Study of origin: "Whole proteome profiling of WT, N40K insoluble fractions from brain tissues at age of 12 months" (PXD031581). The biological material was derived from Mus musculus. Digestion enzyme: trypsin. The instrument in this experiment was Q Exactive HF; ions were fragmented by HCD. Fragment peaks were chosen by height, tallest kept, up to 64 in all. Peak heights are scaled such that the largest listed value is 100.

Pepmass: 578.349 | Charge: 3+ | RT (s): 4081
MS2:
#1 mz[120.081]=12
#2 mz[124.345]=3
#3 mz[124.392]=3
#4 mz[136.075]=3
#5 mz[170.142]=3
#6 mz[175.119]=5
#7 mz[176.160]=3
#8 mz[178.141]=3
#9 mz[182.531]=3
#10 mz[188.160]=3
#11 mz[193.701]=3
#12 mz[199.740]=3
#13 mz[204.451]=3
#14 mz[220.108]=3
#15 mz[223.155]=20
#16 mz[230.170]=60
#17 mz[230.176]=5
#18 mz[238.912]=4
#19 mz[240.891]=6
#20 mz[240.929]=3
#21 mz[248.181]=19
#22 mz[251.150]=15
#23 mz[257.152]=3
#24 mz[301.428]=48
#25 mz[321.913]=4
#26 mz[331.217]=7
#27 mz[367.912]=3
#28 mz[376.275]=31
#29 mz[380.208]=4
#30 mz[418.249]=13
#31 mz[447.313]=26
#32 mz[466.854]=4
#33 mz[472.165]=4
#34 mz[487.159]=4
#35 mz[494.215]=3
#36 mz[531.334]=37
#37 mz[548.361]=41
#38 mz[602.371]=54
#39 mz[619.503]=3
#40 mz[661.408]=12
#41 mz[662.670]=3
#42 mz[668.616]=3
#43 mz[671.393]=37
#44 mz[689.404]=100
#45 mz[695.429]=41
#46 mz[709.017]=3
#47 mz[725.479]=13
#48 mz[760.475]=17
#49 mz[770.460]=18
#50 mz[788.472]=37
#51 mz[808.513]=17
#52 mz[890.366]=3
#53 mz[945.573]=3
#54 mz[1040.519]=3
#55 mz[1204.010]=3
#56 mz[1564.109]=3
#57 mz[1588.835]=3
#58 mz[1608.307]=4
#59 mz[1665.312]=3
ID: [+229.1629]-TSLASVHLFTAK[+229.1629] (prob. 0.90)
Modifications: a TMT 6/10/11-plex tag on the N-terminus and a TMT 6/10/11-plex tag on K12; Explained intensity: 74%; Cleavages seen: 11 of 11; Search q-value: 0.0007; Organism: Mus musculus; Order not shown by the fragments: none
Peak labels:
  120.081 imm F
  223.155 int(HL-CO)
  230.170 cleaved tag
  251.150 int(HL)
  331.217 b1
  376.275 y1
  418.249 b2
  447.313 y2
  531.334 b3
  548.361 y3
  602.371 b4
  661.408 a5
  671.393 b5-H2O
  689.404 b5
  695.429 y4
  760.475 a6
  770.460 b6-H2O
  788.472 b6
  808.513 y5
  945.573 y6